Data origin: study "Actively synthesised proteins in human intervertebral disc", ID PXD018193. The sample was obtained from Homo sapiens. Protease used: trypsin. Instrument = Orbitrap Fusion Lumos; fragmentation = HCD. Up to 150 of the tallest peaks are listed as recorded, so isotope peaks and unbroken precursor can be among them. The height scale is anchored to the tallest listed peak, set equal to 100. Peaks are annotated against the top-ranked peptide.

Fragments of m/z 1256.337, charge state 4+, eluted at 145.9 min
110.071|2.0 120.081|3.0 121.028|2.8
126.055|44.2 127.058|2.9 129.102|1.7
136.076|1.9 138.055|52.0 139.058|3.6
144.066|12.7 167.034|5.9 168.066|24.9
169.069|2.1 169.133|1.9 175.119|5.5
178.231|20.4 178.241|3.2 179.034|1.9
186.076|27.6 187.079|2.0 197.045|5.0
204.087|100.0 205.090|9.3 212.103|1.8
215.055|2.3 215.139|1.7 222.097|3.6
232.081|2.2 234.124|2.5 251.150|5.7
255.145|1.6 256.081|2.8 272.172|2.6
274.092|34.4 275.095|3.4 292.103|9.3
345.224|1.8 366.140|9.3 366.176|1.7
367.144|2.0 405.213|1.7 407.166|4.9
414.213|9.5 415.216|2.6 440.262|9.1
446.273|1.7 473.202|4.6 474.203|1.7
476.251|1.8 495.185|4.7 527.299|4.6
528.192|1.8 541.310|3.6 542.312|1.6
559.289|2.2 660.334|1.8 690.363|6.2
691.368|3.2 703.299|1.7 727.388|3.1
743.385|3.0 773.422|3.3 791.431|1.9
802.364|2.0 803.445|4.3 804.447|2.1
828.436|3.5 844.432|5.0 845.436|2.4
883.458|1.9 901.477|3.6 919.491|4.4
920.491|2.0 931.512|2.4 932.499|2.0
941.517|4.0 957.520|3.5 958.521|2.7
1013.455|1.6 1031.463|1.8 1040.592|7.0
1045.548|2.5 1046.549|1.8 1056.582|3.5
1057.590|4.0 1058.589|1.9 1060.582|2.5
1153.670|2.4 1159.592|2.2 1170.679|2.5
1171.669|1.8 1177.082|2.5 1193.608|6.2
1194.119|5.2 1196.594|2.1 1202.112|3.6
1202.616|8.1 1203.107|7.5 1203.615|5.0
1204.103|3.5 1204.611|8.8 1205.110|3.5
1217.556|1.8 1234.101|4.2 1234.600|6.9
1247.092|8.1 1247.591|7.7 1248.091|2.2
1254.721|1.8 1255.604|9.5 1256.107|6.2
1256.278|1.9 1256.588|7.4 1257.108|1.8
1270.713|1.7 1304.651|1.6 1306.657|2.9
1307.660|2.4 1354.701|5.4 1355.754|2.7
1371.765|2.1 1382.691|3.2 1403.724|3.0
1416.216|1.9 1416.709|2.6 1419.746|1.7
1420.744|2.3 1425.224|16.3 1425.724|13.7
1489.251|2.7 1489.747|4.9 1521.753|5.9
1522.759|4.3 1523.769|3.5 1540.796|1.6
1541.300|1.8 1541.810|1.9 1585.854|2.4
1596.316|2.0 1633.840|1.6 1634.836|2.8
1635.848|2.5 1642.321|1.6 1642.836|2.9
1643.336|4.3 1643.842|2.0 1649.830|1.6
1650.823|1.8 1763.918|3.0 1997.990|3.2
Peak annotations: nothing assigned
Peptide: not identified
Observed mass: 5021.319 Da